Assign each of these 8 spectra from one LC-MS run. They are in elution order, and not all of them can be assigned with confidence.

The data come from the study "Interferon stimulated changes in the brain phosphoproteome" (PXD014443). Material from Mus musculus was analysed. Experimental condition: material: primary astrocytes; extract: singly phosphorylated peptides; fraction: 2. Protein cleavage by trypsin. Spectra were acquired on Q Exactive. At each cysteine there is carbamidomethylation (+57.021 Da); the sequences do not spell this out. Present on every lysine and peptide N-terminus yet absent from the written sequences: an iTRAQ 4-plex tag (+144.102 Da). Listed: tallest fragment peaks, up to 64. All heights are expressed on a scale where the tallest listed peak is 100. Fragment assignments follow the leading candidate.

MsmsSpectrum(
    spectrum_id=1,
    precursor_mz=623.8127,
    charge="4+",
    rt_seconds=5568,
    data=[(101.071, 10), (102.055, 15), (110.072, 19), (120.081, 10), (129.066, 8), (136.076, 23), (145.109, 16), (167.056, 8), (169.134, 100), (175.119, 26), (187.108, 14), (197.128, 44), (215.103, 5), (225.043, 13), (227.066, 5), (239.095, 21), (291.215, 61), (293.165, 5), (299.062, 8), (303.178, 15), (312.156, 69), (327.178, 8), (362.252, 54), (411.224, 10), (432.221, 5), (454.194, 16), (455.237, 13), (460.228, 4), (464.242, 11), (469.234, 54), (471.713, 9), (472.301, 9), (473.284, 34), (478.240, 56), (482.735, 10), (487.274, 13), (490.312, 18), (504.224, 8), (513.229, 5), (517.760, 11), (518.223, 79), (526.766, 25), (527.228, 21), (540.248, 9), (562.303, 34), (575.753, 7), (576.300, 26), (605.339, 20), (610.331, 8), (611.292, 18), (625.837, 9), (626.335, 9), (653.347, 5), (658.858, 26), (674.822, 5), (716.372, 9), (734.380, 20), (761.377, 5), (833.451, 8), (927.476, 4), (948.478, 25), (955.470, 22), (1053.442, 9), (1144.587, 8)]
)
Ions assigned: 291.215 y(1) +K; 362.252 y(2) +A; 490.312 y(3) +Q; 605.339 y(4) +D; 734.380 y(5) +E; 833.451 y(6) +V; 948.478 y(7) +D; 1144.587 y(9) +PV; 487.274 b(3) +GRE; 1053.442 b(8); 527.228 b(8)(2+); 575.753 b(9)(2+) +P; 674.822 b(11)(2+) +VV; 472.301 y(3)-H2O; 473.284 y(3)-NH3; 716.372 y(5)-H2O; 653.347 b(5)-H3PO4; 327.178 b(5)-H3PO4(2+); 454.194 b(7)-H2O(2+); 955.470 b(8)-H3PO4; 478.240 b(8)-H3PO4(2+); 518.223 b(8)-H2O(2+); 526.766 b(9)-H3PO4(2+); 576.300 b(10)-H3PO4(2+); 625.837 b(11)-H3PO4(2+); 169.134 int. PV-CO; 187.108 int. VD-CO; 197.128 int. PV; 215.103 int. VD; 312.156 int. PVD; 411.224 int. VPVD; 101.071 imm(Q); 102.055 imm(E); 145.109 tag ion; 626.335 b(11)-H3PO4(2+) M+1
Top hit: GREPS[Phospho]SSQPVVPVDVEDQAK (prob. 80%) or GREPSS[Phospho]SQPVVPVDVEDQAK (prob. 10%) or GREPSSS[Phospho]QPVVPVDVEDQAK (prob. 5%)
The peaks do not settle the modification site.

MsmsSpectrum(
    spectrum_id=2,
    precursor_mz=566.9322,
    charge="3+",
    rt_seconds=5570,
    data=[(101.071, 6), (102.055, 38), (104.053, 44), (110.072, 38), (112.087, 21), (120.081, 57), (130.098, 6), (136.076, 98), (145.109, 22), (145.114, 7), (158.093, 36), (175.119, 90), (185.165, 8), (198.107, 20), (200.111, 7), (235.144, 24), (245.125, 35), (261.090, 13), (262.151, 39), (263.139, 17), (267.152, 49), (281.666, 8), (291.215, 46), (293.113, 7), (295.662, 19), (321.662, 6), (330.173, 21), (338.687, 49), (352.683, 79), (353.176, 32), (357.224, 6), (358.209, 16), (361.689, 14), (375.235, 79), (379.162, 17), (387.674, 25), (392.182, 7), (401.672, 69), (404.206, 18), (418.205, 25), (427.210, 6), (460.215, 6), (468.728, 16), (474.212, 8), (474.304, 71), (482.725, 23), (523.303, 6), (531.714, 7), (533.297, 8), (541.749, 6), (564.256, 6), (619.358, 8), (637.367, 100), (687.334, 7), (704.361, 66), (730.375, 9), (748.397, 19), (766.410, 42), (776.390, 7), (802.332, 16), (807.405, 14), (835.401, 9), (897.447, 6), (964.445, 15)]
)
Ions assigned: 175.119 y(1) +R; 262.151 y(2) +S; 375.235 y(3) +I; 474.304 y(4) +V; 637.367 y(5) +Y; 766.410 y(6) +E; 897.447 y(7) +M; 802.332 b(5); 401.672 b(5)(2+); 531.714 b(7)(2+) +ME; 158.093 y(1)-NH3; 245.125 y(2)-NH3; 357.224 y(3)-H2O; 358.209 y(3)-NH3; 619.358 y(5)-H2O; 748.397 y(6)-H2O; 533.297 b(3)-H3PO4; 267.152 b(3)-H3PO4(2+); 295.662 b(4)-H3PO4(2+); 704.361 b(5)-H3PO4; 352.683 b(5)-H3PO4(2+); 835.401 b(6)-H3PO4; 418.205 b(6)-H3PO4(2+); 964.445 b(7)-H3PO4; 482.725 b(7)-H3PO4(2+); 564.256 b(8)-H3PO4(2+); 235.144 int. YV-CO; 261.090 int. ME; 263.139 int. YV; 293.113 int. EY; 392.182 int. EYV; 102.055 imm(E); 104.053 imm(M); 112.087 imm(R-NH3); 136.076 imm(Y); 145.109 tag ion
Top hit: RYS[Phospho]GNMEYVISR (prob. 99%)
PTMs: phosphorylation on S3
Elemental formula: C67[13C]3H112N20[15N]O24PS
Residues whose order the peaks leave open: R1-N5

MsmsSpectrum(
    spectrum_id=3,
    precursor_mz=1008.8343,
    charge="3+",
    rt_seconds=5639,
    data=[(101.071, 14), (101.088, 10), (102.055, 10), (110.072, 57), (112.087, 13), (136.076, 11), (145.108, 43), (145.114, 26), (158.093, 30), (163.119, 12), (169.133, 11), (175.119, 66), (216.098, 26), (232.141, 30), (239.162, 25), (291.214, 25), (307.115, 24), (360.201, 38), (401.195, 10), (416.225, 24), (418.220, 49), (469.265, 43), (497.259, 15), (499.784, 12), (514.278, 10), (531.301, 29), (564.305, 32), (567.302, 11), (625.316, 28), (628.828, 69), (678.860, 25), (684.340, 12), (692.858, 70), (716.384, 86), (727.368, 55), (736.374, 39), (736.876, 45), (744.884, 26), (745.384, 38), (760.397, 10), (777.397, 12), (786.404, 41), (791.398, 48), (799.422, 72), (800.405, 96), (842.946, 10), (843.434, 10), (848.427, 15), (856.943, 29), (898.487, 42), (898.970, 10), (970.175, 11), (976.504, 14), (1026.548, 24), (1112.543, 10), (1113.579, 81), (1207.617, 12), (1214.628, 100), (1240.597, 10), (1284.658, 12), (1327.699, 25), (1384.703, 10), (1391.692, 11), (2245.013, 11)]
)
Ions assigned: 175.119 y(1) +R; 418.220 y(3) +GW; 531.301 y(4) +I; 716.384 y(6) +GQ; 232.141 b(1) +S; 360.201 b(2) +Q; 497.259 b(3) +H; 625.316 b(4) +Q; 499.784 b(6)(2+) +TK; 564.305 b(7)(2+) +E; 628.828 b(8)(2+) +E; 1384.703 b(9) +Q; 692.858 b(9)(2+); 736.374 b(10)(2+) +S; 800.405 b(11)(2+) +Q; 856.943 b(12)(2+) +I; 158.093 y(1)-NH3; 401.195 y(3)-NH3; 514.278 y(4)-NH3; 799.422 y(7)-H3PO4; 898.487 y(8)-H3PO4; 1026.548 y(9)-H3PO4; 1113.579 y(10)-H3PO4; 1214.628 y(11)-H3PO4; 1327.699 y(12)-H3PO4; 684.340 b(9)-NH3(2+); 727.368 b(10)-H2O(2+); 791.398 b(11)-H2O(2+); 848.427 b(12)-NH3(2+); 469.265 a(3); 216.098 int. QS; 101.071 imm(Q); 102.055 imm(E); 110.072 imm(H); 112.087 imm(R-NH3); 145.108 tag ion; 736.876 b(10)(2+) M+1
Top hit: SQHQTKEEQSQITSQVT[Phospho]GQIGWR (prob. 99%)
PTMs: phosphorylation on T17
Elemental formula: C119[13C]6H203N38[15N]2O45P
Residues whose order the peaks leave open: T5-K6, T13-T17, G18-Q19, G21-W22

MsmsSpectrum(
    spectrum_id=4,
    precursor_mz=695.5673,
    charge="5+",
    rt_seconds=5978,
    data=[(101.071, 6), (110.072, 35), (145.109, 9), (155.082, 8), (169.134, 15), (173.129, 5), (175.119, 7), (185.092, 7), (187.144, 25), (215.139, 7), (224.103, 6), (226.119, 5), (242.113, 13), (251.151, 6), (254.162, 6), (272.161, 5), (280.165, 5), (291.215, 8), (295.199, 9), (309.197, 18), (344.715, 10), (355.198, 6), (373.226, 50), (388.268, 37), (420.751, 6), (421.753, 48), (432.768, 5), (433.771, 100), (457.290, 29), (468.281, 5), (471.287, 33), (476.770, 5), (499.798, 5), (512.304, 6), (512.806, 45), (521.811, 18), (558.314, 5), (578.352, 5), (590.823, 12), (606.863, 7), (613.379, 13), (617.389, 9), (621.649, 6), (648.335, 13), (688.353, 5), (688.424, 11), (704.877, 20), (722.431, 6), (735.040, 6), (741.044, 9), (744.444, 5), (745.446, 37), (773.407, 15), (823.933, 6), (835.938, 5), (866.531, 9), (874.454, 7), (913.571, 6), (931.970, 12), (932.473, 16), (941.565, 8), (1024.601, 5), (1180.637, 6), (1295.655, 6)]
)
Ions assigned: 291.215 y(1) +K; 388.268 y(2) +P; 613.379 y(4) +PQ; 866.531 y(6) +PR; 433.771 y(6)(2+); 617.389 b(3) +KAE; 309.197 b(3)(2+); 688.424 b(4) +A; 344.715 b(4)(2+); 745.446 b(5) +G; 373.226 b(5)(2+); 421.753 b(6)(2+) +P; 941.565 b(7) +V; 471.287 b(7)(2+); 521.811 b(8)(2+) +T; 578.352 b(9)(2+) +L; 606.863 b(10)(2+) +G; 468.281 y(7)-H3PO4(2+); 1180.637 y(9)-H3PO4; 590.823 y(9)-H3PO4(2+); 1295.655 y(10)-H3PO4; 648.335 y(10)-H3PO4(2+); 704.877 y(11)-H3PO4(2+); 773.407 y(12)-H3PO4(2+); 823.933 y(13)-H3PO4(2+); 874.454 y(14)-H3PO4(2+); 931.970 y(15)-H3PO4(2+); 1024.601 b(8)-H2O; 512.806 b(8)-H2O(2+); 913.571 a(7); 155.082 int. GP; 187.144 int. TL-CO; 215.139 int. TL; 226.119 int. PQ; 251.151 int. HL; 254.162 int. PR; 272.161 int. TLG; 355.198 int. GPVT; 101.071 imm(Q); 110.072 imm(H); 145.109 tag ion; 932.473 y(15)-H3PO4(2+) M+1
Top hit: KAEAGPVTLGTTVDTTHLDNMS[Phospho]PRPQPK (prob. 90%)
PTMs: phosphorylation on S22
Elemental formula: C138[13C]9H246N40[15N]3O49PS
Residues whose order the peaks leave open: K1-E3, T11-S22, P23-R24, P25-Q26

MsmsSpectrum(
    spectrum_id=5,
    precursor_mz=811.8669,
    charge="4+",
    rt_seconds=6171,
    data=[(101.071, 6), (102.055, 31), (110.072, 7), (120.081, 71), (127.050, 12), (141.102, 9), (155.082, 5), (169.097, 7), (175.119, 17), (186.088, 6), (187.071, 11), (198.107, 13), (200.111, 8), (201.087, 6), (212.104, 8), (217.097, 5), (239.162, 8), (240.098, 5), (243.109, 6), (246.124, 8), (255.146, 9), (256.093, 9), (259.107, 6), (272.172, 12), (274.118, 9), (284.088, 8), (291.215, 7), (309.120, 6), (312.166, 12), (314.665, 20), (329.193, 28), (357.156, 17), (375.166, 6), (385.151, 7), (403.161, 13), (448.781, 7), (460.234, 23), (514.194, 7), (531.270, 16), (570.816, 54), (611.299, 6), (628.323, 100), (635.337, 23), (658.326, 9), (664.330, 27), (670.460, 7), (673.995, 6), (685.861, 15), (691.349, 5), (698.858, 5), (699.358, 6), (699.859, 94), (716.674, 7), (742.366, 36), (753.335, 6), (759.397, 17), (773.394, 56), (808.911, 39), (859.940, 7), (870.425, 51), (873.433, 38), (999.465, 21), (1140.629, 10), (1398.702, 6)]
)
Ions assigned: 175.119 y(1) +R; 272.172 y(2) +P; 329.193 y(3) +G; 460.234 y(4) +M; 531.270 y(5) +A; 628.323 y(6) +P; 314.665 y(6)(2+); 742.366 y(7) +N; 870.425 y(9) +GA; 999.465 y(10) +E; 670.460 b(3) +RPK; 448.781 b(5)(2+) +PE; 1140.629 b(7) +ED; 570.816 b(7)(2+); 635.337 b(8)(2+) +E; 1398.702 b(9) +E; 699.859 b(9)(2+); 773.394 b(10)(2+) +F; 808.911 b(11)(2+) +A; 873.433 b(12)(2+) +E; 255.146 y(2)-NH3; 312.166 y(3)-NH3; 611.299 y(6)-NH3; 691.349 b(9)-NH3(2+); 141.102 int. PA-CO; 155.082 int. GP; 169.097 int. PA; 186.088 int. AN; 187.071 int. GE; 201.087 int. AE; 212.104 int. NP; 243.109 int. GAN; 357.156 int. PAMG; 102.055 imm(E); 120.081 imm(F)
Top hit: RPKPEEDEEFAEFS[Phospho]GEEGANPAMGPR (prob. 99%)
PTMs: phosphorylation on S14
Elemental formula: C130[13C]6H207N36[15N]2O50PS
Residues whose order the peaks leave open: R1-K3, P4-E5, E6-D7, F13-E16, G18-A19

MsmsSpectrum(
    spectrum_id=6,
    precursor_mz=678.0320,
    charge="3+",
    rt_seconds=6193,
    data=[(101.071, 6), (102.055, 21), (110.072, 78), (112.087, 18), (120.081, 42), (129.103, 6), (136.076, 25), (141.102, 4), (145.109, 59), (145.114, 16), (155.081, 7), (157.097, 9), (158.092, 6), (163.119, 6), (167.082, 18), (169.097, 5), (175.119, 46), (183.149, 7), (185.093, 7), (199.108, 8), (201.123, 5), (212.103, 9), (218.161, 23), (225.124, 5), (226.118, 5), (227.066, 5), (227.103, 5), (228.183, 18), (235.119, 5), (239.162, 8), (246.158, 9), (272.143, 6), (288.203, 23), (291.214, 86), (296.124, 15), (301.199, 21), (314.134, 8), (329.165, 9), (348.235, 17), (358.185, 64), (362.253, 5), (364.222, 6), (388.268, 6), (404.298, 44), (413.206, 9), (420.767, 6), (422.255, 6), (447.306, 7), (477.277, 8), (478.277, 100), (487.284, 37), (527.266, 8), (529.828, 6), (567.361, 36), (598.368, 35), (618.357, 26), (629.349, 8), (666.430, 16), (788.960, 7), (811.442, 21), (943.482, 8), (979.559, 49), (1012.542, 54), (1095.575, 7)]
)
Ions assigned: 291.214 y(1) +K; 404.298 y(2) +L; 567.361 y(3) +Y; 666.430 y(4) +V; 979.559 y(7) +PSE; 788.960 y(11)(2+); 413.206 b(5)(2+); 527.266 b(7)(2+) +LD; 358.185 b(3)-H3PO4; 364.222 b(5)-H3PO4(2+); 420.767 b(6)-H3PO4(2+); 478.277 b(7)-H3PO4(2+); 296.124 int. PSE-H2O; 314.134 int. PSE; 598.368 int. PKLD; 102.055 imm(E); 136.076 imm(Y); 145.109 tag ion
Top hit: SGS[Phospho]PKLDPSEVYLK (prob. 85%) or S[Phospho]GSPKLDPSEVYLK (prob. 10%)
The peaks do not settle the modification site.
PTMs: phosphorylation on S3
Elemental formula: C80[13C]9H147N19[15N]3O29P
Residues whose order the peaks leave open: S1-S3, P4-K5, L6-D7, P8-E10

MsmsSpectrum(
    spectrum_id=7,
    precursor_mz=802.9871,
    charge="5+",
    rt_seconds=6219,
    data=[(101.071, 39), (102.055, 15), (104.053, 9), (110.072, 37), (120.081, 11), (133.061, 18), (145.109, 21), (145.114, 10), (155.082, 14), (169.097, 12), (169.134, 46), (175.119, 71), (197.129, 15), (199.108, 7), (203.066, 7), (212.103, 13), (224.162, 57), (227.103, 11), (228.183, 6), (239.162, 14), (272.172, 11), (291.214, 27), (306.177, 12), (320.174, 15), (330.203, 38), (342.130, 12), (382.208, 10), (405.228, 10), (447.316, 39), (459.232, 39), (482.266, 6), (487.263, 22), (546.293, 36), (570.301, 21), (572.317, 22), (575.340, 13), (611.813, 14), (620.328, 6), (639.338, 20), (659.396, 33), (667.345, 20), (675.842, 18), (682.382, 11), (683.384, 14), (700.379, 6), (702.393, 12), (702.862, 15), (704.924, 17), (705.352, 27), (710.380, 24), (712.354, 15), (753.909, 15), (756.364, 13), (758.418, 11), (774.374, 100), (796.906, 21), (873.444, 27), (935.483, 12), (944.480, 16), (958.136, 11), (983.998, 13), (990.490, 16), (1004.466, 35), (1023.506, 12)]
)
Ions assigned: 175.119 y(1) +R; 705.352 y(7); 1004.466 y(10) +PSD; 667.345 y(12)(2+) +GK; 702.862 y(13)(2+) +A; 796.906 y(15)(2+) +ST; 459.232 b(3) +NAE; 572.317 b(4) +I; 774.374 b(6) +SD; 873.444 b(7) +V; 944.480 b(8) +A; 756.364 b(6)-H2O; 983.998 b(17)-H3PO4(2+); 101.071 imm(Q); 102.055 imm(E); 145.109 tag ion
Top hit: NAEISDVAPVEETRELS[Phospho]PEQSTAGKPSDGSSALDR (prob. 70%) or NAEISDVAPVEET[Phospho]RELSPEQSTAGKPSDGSSALDR (prob. 15%)
The peaks do not settle the modification site.

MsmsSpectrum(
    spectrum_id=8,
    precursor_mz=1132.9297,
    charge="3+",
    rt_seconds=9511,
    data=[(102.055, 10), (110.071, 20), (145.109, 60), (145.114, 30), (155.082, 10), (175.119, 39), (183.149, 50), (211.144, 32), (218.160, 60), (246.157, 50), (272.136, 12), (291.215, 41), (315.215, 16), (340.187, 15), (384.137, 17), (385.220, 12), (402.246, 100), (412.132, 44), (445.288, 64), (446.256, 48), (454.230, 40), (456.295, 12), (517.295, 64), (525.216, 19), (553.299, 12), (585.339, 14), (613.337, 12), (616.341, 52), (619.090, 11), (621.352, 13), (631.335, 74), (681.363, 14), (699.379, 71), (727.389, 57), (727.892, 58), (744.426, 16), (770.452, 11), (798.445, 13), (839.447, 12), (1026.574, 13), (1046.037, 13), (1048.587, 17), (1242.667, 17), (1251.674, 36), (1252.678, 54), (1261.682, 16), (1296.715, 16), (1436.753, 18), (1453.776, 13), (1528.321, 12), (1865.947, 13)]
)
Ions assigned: 175.119 y(1) +R; 402.246 y(3) +IN; 616.341 y(5) +VD; 621.352 y(10)(2+); 1453.776 y(12) +PD; 727.389 y(12)(2+); 246.157 b(1) +T; 456.295 b(3) +PL; 585.339 b(4) +E; 699.379 b(5) +N; 798.445 b(6) +V; 272.136 y(2)-NH3; 385.220 y(3)-NH3; 1436.753 y(12)-NH3; 681.363 b(5)-H2O; 218.160 a(1); 315.215 a(2); 770.452 a(6); 340.187 int. PLE; 454.230 int. PLEN; 553.299 int. PLENV; 102.055 imm(E); 145.109 tag ion; 727.892 y(12)(2+) M+1
Top hit: TPLENVPGNLS[Phospho]PIKDPDRLLQDVDINR (prob. 90%)
PTMs: phosphorylation on S11
Elemental formula: C139[13C]6H243N40[15N]2O49P
Residues whose order the peaks leave open: P2-L3, P7-D15, P16-D17, R18-D22, V23-D24, I25-N26